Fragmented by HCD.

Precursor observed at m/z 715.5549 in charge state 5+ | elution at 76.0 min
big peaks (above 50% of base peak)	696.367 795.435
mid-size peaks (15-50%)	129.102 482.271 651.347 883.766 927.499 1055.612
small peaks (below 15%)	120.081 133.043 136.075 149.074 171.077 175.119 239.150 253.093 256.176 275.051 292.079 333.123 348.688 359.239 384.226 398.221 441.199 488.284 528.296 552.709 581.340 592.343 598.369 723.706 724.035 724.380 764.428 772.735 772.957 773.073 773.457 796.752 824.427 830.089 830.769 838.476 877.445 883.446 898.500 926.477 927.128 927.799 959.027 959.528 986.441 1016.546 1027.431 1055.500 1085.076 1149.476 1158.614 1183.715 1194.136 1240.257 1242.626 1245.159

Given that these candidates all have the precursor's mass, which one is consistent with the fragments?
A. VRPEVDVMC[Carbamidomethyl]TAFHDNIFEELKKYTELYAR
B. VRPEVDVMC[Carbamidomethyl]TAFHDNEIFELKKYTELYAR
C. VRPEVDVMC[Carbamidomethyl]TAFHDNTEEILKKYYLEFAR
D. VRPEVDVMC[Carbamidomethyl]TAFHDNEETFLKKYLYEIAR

Answer: D (VRPEVDVMC[Carbamidomethyl]TAFHDNEETFLKKYLYEIAR).

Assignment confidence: 0.99
Ion assignments:
120.081,b_2-NH3^2
133.043,imm. C(cam)
136.075,imm. Y
175.119,y_1
239.150,b_2-NH3
253.093,internal-HD
256.176,b_2
292.079,internal-MC[Carbamidomethyl]
333.123,internal-C[Carbamidomethyl]TA
348.688,b_6^2
359.239,y_3
398.221,b_7^2
441.199,internal-PEVD
482.271,b_4
488.284,y_4
528.296,y_8^2
581.340,b_5
592.343,y_9^2
651.347,y_5
696.367,b_6
723.706,y_17^3
724.035,y_17^3 isotope
764.428,y_6
772.735,y_18^3
772.957,y_12^2
773.073,y_18^3 isotope
773.457,y_12^2 isotope
795.435,b_7
830.089,y_20^3
926.477,b_8
927.499,y_7